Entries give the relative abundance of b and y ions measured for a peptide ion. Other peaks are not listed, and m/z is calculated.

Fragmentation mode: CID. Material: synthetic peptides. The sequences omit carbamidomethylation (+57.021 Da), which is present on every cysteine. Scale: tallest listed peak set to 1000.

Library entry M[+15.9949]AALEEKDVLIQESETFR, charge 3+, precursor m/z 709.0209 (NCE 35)
219.080  50 <b2>
290.117  90 <b3>
322.187  120 <y2>
395.194  10 <b7++>
403.201  70 <b4>
423.235  250 <y3>
448.709  190 <y7++>
452.708  60 <b8++>
502.242  130 <b9++>
505.251  250 <y8++>
532.244  70 <b5>
552.278  300 <y4>
558.784  760 <b10++>
561.793  100 <y9++>
611.327  50 <y10++>
615.326  750 <b11++>
639.310  760 <y5>
661.286  190 <b6>
668.841  60 <y11++>
679.355  660 <b12++>
732.888  60 <y12++>
743.877  710 <b13++>
768.352  790 <y6>
787.393  270 <b14++>
789.381  30 <b7>
797.410  90 <y13++>
851.914  200 <b15++>
861.931  130 <y14++>
896.411  1000 <y7>
902.438  220 <b16++>
904.408  80 <b8>
918.473  390 <y15++>
953.991  150 <y16++>
975.972  140 <b17++>
989.510  20 <y17++>
1003.477  250 <b9>
1009.495  270 <y8>
1116.561  510 <b10>
1122.579  50 <y9>
1229.645  270 <b11>
1357.703  20 <b12>

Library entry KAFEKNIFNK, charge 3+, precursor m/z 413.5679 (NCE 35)
147.113  20 <y1>
200.139  30 <b2>
261.156  20 <y2>
318.179  20 <y5++>
382.227  30 <y6++>
408.224  1000 <y3>
476.250  20 <b4>
520.282  120 <y8++>
521.308  60 <y4>
555.801  250 <y9++>
604.345  50 <b5>
635.351  50 <y5>

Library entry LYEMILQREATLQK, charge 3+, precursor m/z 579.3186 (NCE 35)
277.155  140 <b2>
406.197  50 <b3>
423.246  50 <y7++>
487.275  110 <y8++>
489.303  20 <y4>
524.286  50 <b8++>
537.238  20 <b4>
543.817  170 <y9++>
560.340  30 <y5>
588.808  20 <b9++>
600.359  80 <y10++>
624.326  10 <b10++>
650.322  30 <b5>
665.879  190 <y11++>
689.383  30 <y6>
730.401  1000 <y12++>
731.392  970 <b12++>
763.406  20 <b6>
811.932  270 <y13++>

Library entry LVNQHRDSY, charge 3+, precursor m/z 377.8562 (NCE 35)
213.160  80 <b2>
460.204  1000 <y7++>
475.744  20 <b8++>
509.739  510 <y8++>
677.300  20 <y5>

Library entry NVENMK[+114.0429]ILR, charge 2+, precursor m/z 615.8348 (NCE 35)
175.119  60 <y1>
214.119  190 <b2>
288.203  290 <y2>
343.161  120 <b3>
387.736  20 <y5++>
401.287  360 <y3>
415.695  10 <b6++>
444.758  100 <y6++>
457.204  80 <b4>
472.237  10 <b7++>
509.279  330 <y7++>
528.779  20 <b8++>
558.813  780 <y8++>
588.245  220 <b5>
643.425  330 <y4>
774.465  240 <y5>
830.383  160 <b6>
888.508  510 <y6>
943.467  150 <b7>
1017.551  1000 <y7>
1056.551  270 <b8>

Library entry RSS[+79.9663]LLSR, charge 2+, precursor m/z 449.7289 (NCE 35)
175.119  430 <y1>
244.140  580 <b2>
244.663  170 <y4++>
262.151  550 <y2>
319.157  20 <b5++>
328.162  40 <y5++>
362.673  50 <b6++>
371.678  100 <y6++>
375.235  310 <y3>
411.139  140 <b3>
488.319  1000 <y4>
524.223  50 <b4>
637.307  420 <b5>
655.317  290 <y5>
724.339  60 <b6>
742.349  130 <y6>

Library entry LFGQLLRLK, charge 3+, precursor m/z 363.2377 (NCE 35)
147.113  20 <y1>
261.160  120 <b2>
318.181  50 <b3>
414.277  1000 <y7++>
414.758  470 <b7++>
416.298  10 <y3>
487.811  570 <y8++>
529.382  10 <y4>
642.466  10 <y5>

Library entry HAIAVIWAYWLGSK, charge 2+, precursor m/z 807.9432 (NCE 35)
291.166  70 <y3>
322.187  250 <b3>
393.224  260 <b4>
396.232  20 <b7++>
404.250  100 <y4>
431.750  30 <b8++>
492.293  430 <b5>
505.758  40 <y8++>
513.282  40 <b9++>
562.300  50 <y9++>
590.330  230 <y5>
605.377  620 <b6>
606.322  130 <b10++>
611.835  40 <y10++>
647.353  110 <y11++>
662.864  170 <b11++>
691.374  60 <b12++>
703.895  180 <y12++>
734.890  270 <b13++>
739.414  70 <y13++>
753.393  480 <y6>
791.456  550 <b7>
824.430  450 <y7>
862.493  320 <b8>
1010.509  920 <y8>
1025.557  210 <b9>
1123.594  1000 <y9>
1211.636  190 <b10>
1222.662  470 <y10>
1293.699  990 <y11>
1324.720  180 <b11>
1381.742  70 <b12>
1406.783  900 <y12>
1468.774  130 <b13>
1477.820  170 <y13>